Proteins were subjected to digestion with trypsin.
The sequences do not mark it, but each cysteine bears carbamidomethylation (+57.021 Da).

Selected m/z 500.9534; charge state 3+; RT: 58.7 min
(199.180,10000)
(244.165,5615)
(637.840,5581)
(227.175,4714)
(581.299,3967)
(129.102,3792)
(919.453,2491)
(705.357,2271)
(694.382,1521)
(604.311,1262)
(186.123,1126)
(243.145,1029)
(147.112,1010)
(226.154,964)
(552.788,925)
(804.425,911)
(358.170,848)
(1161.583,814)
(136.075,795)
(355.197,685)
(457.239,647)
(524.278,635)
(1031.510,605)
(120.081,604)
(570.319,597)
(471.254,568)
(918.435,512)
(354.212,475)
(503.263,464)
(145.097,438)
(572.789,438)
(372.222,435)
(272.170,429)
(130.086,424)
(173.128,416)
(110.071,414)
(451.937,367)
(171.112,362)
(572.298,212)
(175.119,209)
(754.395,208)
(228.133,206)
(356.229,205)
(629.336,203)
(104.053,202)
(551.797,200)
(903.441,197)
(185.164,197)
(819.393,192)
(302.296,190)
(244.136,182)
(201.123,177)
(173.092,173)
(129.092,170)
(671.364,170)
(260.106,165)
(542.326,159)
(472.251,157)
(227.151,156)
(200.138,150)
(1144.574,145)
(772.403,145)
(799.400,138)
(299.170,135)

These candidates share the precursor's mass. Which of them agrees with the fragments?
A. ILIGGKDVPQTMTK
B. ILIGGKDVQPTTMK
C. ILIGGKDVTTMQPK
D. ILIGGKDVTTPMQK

Pick C, ILIGGKDVTTMQPK.

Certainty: high
Labelled peaks: 104.053 (imm. M), 129.102 (y1-H2O), 130.086 (y1-NH3), 147.112 (y1), 171.112 (internal IG), 173.128 (internal VT-CO), 186.123 (internal GK), 199.180 (a2), 201.123 (internal VT), 226.154 (y2-H2O), 227.175 (b2), 228.133 (internal IGG), 243.145 (internal GGK), 244.165 (y2), 260.106 (internal MQ), 354.212 (y3-H2O), 355.197 (y3-NH3), 356.229 (internal IGGK), 358.170 (internal GGKD), 372.222 (y3), 503.263 (y4), 524.278 (y9^2), 552.788 (y10^2), 572.298 (y11-H2O^2), 572.789 (y11-NH3^2), 581.299 (y11^2), 604.311 (y5), 637.840 (y12^2), 694.382 (y13^2), 705.357 (y6), 804.425 (y7), 919.453 (y8), 1161.583 (y11)